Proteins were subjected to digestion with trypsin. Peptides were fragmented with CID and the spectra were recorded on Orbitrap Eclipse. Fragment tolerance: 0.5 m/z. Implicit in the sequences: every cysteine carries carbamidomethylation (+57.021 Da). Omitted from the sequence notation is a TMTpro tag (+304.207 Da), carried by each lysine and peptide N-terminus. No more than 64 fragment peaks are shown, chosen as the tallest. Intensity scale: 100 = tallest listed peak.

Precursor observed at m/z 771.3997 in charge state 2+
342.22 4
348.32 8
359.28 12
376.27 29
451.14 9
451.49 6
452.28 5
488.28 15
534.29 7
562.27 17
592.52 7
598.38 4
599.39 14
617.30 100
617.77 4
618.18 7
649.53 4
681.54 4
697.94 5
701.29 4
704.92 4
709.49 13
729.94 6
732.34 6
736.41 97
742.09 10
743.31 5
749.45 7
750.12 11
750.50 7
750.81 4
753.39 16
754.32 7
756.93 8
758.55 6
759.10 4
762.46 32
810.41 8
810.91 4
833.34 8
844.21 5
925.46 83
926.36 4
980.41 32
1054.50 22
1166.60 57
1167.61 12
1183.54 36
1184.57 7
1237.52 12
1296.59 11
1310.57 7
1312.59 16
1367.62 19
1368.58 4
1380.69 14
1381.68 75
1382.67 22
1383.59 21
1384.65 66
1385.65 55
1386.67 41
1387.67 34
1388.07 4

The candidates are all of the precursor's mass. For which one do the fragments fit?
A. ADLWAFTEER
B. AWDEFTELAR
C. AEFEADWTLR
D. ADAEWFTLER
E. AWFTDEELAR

E, that is, AWFTDEELAR.

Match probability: 99%
Labelled peaks: y3-NH3 (342.22), a1 (348.32), y3 (359.28), b1 (376.27), y4 (488.28), a2 (534.29), b2 (562.27), y5-H2O (599.39), y5 (617.30), b3 (709.49), y6 (732.34), p-H2O++ (762.46), b4 (810.41), y7 (833.34), b5 (925.46), b5 isotope (926.36), y8 (980.41), b6 (1054.50), y9 (1166.60), y9 isotope (1167.61), b7 (1183.54), b7 isotope (1184.57), b8 (1296.59), b9 (1367.62), b9 isotope (1368.58)